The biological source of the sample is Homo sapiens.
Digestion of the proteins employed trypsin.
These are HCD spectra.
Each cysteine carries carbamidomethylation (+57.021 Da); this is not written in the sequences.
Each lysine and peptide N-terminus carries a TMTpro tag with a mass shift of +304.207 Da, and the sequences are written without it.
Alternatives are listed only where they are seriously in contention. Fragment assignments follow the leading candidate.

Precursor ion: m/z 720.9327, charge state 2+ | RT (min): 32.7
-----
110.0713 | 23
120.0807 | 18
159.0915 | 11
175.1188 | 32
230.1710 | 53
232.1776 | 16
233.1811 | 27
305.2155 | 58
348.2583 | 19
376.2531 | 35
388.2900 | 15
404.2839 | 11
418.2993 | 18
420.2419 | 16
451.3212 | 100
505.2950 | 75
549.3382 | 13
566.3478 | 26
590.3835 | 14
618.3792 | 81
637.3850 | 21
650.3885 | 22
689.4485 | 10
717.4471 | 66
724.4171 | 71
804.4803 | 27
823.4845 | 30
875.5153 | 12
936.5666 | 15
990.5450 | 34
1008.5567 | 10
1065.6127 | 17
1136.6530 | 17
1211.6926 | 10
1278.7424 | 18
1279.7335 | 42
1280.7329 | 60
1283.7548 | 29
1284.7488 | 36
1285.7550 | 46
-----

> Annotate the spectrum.
451.3212 is y1, 724.4171 is y4, 823.4845 is y5, 404.2839 is b1, 618.3792 is b3, 717.4471 is b4, 990.5450 is b7, 590.3835 is a3, 689.4485 is a4, 305.2155 is intact tag

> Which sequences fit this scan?
VVDVDASK
Probability: 0.85